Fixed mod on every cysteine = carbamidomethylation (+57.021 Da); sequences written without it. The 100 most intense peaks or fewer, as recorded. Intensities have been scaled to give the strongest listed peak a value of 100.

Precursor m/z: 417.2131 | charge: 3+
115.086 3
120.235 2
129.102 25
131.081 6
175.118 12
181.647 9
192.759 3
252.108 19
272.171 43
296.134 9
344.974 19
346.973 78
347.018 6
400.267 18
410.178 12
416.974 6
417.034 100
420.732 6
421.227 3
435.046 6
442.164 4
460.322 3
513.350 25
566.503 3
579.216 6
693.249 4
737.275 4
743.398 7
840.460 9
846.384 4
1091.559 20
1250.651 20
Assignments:
| m/z | ion |
|---|---|
| 175.118 | y1 |
| 272.171 | y2 |
| 400.267 | y3 |
| 513.350 | y4 |
| 743.398 | y6 |
| 840.460 | y7 |
| 420.732 | y7++ |
| 1091.559 | y9 |
| 296.134 | b3 |
| 410.178 | b4 |
| 737.275 | b7 |
| 131.081 | a2 |
| 252.108 | int HN |
Ranking:
  SAHNPDDIKPR - very high
PTMs: none; Matched intensity: 39%; Bonds covered: 8 of 10; Protein: Protein CASC3 (CASC3, O15234); Position in protein: 246-256; Species: Homo sapiens; Precursor neutral mass: 1248.617 Da; Residues the ladder does not order: S1-A2

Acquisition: Species: Homo sapiens. Protein cleavage by trypsin. The instrument used was Orbitrap Eclipse. Note that fragments of known charge are reported as if singly charged.